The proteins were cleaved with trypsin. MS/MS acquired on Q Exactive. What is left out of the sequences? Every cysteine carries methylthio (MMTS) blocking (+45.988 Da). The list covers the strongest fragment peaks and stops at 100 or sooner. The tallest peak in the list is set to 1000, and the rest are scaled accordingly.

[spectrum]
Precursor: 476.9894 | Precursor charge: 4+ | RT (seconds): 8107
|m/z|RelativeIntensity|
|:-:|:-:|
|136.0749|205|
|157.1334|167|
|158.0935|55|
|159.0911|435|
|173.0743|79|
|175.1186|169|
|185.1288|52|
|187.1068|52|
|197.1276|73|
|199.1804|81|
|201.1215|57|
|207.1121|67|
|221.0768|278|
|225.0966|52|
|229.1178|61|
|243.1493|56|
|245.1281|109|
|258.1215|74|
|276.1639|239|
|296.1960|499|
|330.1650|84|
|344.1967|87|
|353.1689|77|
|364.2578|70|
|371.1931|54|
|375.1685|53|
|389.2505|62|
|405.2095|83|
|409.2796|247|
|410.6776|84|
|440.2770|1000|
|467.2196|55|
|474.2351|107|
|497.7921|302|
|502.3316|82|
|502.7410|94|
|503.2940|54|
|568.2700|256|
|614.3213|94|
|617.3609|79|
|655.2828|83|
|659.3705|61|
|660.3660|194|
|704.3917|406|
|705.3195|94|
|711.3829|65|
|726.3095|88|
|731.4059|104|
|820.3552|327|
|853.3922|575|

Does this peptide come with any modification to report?
The answer is no.

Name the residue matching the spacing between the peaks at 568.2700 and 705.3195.
A difference of 137.0495 is observed; it matches histidine (H), residue mass 137.0589.

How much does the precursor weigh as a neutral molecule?
1903.928 Da, where the mass equals 4 times (m/z − 1.00728).

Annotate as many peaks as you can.
y1 at 175.12 | y2 at 276.16 | y3 at 405.21 | y4 at 568.27 | y5 at 705.32 | y5^2 at 353.17 | y6 at 820.36 | y6^2 at 410.68 | y7^2 at 467.22 | y8^2 at 502.74 | b3 at 375.17 | b4 at 474.24 | y1-NH3 at 158.09 | immonium Y at 136.07 | immonium W at 159.09

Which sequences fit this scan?
MKDVLQWAIDHYETR, 99%

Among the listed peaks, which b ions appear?
b3 and b4.

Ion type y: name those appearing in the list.
y1, y2, y3, y4, y5, y6, y7 and y8.

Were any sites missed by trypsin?
The sequence shows 1: after K2.